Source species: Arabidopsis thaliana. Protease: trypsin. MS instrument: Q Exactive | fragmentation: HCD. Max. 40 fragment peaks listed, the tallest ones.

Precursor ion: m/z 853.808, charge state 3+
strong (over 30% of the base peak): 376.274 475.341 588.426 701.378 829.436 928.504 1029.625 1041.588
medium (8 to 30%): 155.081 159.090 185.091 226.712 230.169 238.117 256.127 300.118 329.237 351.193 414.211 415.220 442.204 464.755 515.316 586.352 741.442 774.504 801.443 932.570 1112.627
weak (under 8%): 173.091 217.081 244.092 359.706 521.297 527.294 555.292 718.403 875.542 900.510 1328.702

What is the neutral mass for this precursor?
2558.402 Da; that is (m/z − 1.00728) times 3.

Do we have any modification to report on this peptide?
Yes, as follows: a TMT 6/10/11-plex tag on the N-terminus and a TMT 6/10/11-plex tag on K19.

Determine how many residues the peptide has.
Residues: 19.

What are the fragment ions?
y1 +K(tmt) 376.27
y2 +V 475.34
y3 +I 588.43
y4 +W 774.50
y6 +GT 932.57
y7 +P 1029.63
b1 +(tmt)-V 329.24
b2 +W 515.32
b3 +A 586.35
b4 +D 701.38
b5 +Q 829.44
b6 +V 928.50
b7 +L 1041.59
b8 +A 1112.63
b10 +TD 1328.70
a5 801.44
a6 900.51
internal-PG 155.08
internal-AT 173.09
internal-TD 217.08
internal-TPG-H2O 238.12
internal-DQ 244.09
internal-TPG 256.13
internal-PGTW 442.20
internal-PGTWI 555.29
imm. W 159.09
intact tag 230.17

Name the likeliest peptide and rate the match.
(tmt)-VWADQVLATDTTPGTWIVK(tmt)
Reliability: very strong, 99%
Runners-up: none

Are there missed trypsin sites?
No, none.

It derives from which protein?
Probable sucrose-phosphatase 2 (SPP2, Q9SJ66), residues 353 to 371 (not unique: other genes encoding it, 1).

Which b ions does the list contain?
b1, b2, b3, b4, b5, b6, b7, b8 and b10.